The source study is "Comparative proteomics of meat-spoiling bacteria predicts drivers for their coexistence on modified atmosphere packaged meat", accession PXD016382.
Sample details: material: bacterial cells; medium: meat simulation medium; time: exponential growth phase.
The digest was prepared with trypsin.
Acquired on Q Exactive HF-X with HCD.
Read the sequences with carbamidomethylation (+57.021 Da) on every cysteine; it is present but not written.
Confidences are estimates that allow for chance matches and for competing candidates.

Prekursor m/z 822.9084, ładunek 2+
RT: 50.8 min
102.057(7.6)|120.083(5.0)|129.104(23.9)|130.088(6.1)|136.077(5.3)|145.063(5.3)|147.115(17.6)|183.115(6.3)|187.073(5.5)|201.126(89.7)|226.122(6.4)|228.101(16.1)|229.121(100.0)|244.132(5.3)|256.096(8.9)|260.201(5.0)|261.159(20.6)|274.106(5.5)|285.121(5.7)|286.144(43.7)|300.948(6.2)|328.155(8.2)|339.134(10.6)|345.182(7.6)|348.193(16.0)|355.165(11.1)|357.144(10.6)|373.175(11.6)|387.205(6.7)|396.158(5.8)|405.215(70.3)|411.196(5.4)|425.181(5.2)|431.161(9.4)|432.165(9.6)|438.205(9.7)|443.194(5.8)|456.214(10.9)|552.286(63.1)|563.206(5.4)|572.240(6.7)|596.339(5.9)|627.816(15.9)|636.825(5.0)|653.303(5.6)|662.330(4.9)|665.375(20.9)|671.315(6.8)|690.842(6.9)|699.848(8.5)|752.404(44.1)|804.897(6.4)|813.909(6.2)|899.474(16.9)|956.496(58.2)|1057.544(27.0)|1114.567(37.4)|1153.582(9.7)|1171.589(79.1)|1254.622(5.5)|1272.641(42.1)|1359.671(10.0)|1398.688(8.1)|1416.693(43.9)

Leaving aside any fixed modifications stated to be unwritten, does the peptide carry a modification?
Negative.

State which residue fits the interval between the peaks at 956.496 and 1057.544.
The interval measures 101.048 and matches threonine (T), residue mass 101.048.

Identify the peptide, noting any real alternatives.
VEGSTGGTGFSLFGSNK (prob. 99%)

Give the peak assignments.
y1 147.12
y2 261.16
y3 348.19
y4 405.22
y5 552.29
y6 665.38
y7 752.40
y8 899.47
y9 956.50
y10 1057.54
y11 1114.57
y12 1171.59
y13 1272.64
y13 2+ 636.83
y14 1359.67
y15 1416.69
b2 229.12
b3 286.14
b4 373.18
y1-H2O 129.10
y1-NH3 130.09
y2-NH3 244.13
y4-H2O 387.21
y12-H2O 1153.58
y13-H2O 1254.62
y13-H2O 2+ 627.82
y15-H2O 1398.69
y15-H2O 2+ 699.85
b4-H2O 355.17
b5-H2O 456.21
b8-H2O 671.32
a2 201.13
a4 345.18
parent-H2O 2+ 813.91
int GS 145.06
int EG 187.07
int EGS-H2O 256.10
int EGS 274.11
imm. E 102.06
imm. F 120.08

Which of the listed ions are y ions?
y1, y2, y3, y4, y5, y6, y7, y8, y9, y10, y11, y12, y13, y14 and y15.

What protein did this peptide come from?
ATP-dependent zinc metalloprotease FtsH (ftsH, A0AAW9K6C1, Carnobacterium maltaromaticum), residues 77 to 93.